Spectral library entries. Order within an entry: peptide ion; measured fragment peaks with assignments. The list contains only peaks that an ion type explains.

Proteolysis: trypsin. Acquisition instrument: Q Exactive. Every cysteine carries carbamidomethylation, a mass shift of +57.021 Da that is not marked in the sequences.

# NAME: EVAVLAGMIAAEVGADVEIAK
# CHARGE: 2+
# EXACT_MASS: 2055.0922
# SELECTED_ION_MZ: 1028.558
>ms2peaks
147.112 Th, 21 y1 | 185.129 Th, 13 internal LA | 201.087 Th, 11 internal AE | 201.124 Th, 16 a2 | 218.150 Th, 9 y2 | 229.119 Th, 39 b2
272.123 Th, 12 internal AAE | 282.146 Th, 16 b3-H2O | 300.156 Th, 79 b3 | 314.173 Th, 15 internal EIA | 331.233 Th, 16 y3 | 342.203 Th, 15 internal VEI
371.192 Th, 12 internal AAEV | 381.214 Th, 16 b4-H2O | 399.224 Th, 26 b4 | 460.279 Th, 22 y4 | 802.430 Th, 66 y8 | 901.499 Th, 48 y9
1030.538 Th, 23 y10 | 1101.583 Th, 19 y11 | 1172.614 Th, 37 y12 | 1416.747 Th, 23 y14 | 1473.763 Th, 100 y15
END
Estimated confidence: 99%